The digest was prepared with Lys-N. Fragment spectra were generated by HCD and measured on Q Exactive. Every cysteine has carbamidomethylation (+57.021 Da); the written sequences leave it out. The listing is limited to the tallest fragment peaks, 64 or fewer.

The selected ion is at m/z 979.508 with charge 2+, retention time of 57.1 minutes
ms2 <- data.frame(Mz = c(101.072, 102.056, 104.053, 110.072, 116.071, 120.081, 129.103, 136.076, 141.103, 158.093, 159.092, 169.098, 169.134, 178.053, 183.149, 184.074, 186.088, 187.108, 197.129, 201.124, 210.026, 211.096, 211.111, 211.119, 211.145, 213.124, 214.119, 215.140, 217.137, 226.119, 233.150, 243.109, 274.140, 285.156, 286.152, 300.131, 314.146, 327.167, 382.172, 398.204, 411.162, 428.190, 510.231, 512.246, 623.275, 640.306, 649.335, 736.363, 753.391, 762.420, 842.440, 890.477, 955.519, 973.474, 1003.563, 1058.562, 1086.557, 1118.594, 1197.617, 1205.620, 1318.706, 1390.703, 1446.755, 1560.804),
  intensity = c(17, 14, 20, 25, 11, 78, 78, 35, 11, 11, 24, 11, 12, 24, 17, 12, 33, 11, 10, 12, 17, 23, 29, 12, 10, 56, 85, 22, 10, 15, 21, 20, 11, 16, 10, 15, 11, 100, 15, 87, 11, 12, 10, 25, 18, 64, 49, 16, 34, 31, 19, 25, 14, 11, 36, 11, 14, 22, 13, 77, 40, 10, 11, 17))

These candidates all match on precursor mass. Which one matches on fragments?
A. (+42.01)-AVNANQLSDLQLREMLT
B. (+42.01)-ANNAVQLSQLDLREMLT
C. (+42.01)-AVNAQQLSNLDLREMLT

Candidate A, (+42.01)-AVNANQLSDLQLREMLT. b and y ions that find a matching peak: 16 for A, 10 for B and 7 for C.

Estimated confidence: firm
Marked peaks: 101.072 = Imm-Q; 102.056 = y1-H2O; 104.053 = Imm-M; 158.093 = internal NA-CO; 186.088 = internal NA; 201.124 = internal LS; 213.124 = b2; 214.119 = internal VN; 215.140 = y2-H2O; 233.150 = y2; 243.109 = internal NQ; 285.156 = internal VNA; 286.152 = internal RE; 300.131 = internal NAN; 314.146 = internal ANQ; 327.167 = b3; 398.204 = b4; 428.190 = internal NANQ; 512.246 = b5; 623.275 = b6-NH3; 640.306 = b6; 649.335 = y5; 736.363 = b7-NH3; 753.391 = b7; 762.420 = y6; 890.477 = y7; 1003.563 = y8; 1118.594 = y9; 1205.620 = y10; 1318.706 = y11; 1446.755 = y12; 1560.804 = y13